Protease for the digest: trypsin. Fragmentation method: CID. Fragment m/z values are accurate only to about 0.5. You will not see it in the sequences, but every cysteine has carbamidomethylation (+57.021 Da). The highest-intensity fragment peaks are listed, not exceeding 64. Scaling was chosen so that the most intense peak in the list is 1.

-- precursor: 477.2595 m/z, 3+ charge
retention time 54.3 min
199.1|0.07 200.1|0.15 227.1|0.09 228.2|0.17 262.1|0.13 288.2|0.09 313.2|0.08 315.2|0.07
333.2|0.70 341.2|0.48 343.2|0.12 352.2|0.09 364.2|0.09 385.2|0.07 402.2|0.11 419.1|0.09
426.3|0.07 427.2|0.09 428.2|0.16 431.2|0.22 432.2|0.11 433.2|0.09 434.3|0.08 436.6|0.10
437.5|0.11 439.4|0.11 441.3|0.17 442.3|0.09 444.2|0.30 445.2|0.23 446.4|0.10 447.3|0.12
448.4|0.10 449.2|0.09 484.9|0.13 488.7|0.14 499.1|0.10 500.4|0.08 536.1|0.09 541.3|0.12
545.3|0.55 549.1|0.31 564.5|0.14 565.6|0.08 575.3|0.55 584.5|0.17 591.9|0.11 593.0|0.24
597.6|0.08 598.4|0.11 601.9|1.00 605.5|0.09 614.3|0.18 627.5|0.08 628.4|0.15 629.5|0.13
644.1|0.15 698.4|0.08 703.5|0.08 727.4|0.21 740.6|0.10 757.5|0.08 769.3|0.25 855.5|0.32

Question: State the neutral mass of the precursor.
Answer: 1428.757 Da = 3 × (m/z − 1.00728).

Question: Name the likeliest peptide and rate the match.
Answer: NLLLSGEQLEASR (0.99)

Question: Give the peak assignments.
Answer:
601.9: y11 2+
333.2: y3
545.3: y10 2+
575.3: y5
341.2: b3
855.5: b8
549.1: b10 2+
444.2: y4-H2O
727.4: b7
228.2: b2
428.2: b8 2+
628.4: b12 2+
200.1: a2
488.7: y9 2+
484.9: b9 2+
262.1: y2
541.3: b5
598.4: b6
288.2: y5 2+
352.2: y6 2+
364.2: b7 2+
313.2: a3
426.3: a4
315.2: y3-H2O

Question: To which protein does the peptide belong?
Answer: Sideroflexin-3 (Sfxn3, Q91V61, Mus musculus), residues 35 to 47.

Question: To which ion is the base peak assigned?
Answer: m/z 601.9 corresponds to y11 2+, i.e. the last 11 residues (LLSGEQLEASR), charge 2+.